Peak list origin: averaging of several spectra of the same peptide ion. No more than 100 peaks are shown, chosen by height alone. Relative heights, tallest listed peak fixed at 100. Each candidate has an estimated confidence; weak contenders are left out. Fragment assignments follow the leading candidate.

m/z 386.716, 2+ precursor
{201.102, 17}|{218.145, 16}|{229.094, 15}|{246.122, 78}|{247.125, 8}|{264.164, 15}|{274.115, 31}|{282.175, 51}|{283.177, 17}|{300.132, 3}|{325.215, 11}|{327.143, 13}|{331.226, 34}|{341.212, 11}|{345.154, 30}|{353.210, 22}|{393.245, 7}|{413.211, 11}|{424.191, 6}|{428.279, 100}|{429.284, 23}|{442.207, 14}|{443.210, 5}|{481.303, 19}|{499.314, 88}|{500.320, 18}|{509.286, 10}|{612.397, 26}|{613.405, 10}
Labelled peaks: 331.226 = y2+ +RR, 428.279 = y3+ +P, 499.314 = y4+ +A, 274.115 = b3+ +AMA, 345.154 = b4+ +A, 442.207 = b5+ +P, 481.303 = y4-H2O+, 327.143 = b4-H2O+, 424.191 = b5-H2O+, 246.122 = a3+, 247.125 = a3+ M+1, 429.284 = y3+ M+1, 443.210 = b5+ M+1, 500.320 = y4+ M+1
Suggested sequence: AMAAPRR, probability 80%; or anything else, probability 20%

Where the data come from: The sample under study is from Zea mays. Fragmentation type: CID.